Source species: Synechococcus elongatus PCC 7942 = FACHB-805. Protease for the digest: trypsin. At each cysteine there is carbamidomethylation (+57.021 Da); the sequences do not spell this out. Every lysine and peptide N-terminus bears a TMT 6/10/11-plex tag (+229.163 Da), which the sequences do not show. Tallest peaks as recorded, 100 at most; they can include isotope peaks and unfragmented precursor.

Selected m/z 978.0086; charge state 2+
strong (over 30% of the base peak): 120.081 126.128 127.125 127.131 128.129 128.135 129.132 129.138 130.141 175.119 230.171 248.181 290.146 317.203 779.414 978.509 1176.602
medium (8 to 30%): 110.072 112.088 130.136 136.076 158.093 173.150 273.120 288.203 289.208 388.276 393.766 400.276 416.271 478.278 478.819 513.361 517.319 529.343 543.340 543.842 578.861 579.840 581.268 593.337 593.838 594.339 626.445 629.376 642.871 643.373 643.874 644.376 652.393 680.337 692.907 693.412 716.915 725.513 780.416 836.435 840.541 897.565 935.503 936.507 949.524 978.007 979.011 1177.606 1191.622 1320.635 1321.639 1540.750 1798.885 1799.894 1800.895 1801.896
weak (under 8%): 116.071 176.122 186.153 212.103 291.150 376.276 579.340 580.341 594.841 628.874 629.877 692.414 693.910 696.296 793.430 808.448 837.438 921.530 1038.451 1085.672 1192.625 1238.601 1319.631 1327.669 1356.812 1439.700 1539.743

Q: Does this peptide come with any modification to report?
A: No modification to report.

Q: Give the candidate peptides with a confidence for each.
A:
  SVTFDGLGANVFIDDR (firm, 99%)

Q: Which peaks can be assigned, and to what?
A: 175.119: y1 +R, 290.146: y2 +D, 1176.602: y11, 1539.743: y14 +TFD, 317.203: b1 +S, 416.271: b2 +V, 517.319: b3 +T, 779.414: b5 +FD, 836.435: b6 +G, 949.524: b7 +L, 1191.622: b10 +GAN, 158.093: y1-NH3, 273.120: y2-NH3, 289.208: a1, 388.276: a2, 921.530: a7, 978.007: prec 2+, 112.088: imm. R-NH3, 120.081: imm. F, 230.171: whole tag, 126.128: tag reporter, 127.125: tag reporter, 127.131: tag reporter, 128.129: tag reporter, 128.135: tag reporter, 129.132: tag reporter, 129.138: tag reporter, 130.136: tag reporter, 130.141: tag reporter, 176.122: y1 isotope, 291.150: y2 isotope, 780.416: b5 isotope, 837.438: b6 isotope, 1177.606: y11 isotope, 1192.625: b10 isotope, 1540.750: y14 isotope

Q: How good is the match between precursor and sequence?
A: m/z calculated: 978.0072. Resulting error: +1.4 ppm.

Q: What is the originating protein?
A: 3-isopropylmalate dehydratase small subunit (Synpcc7942_2548, Q31K41), residues 33 to 48.

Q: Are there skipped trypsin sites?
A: There are none.

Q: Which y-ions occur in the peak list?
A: y1, y2, y11 and y14.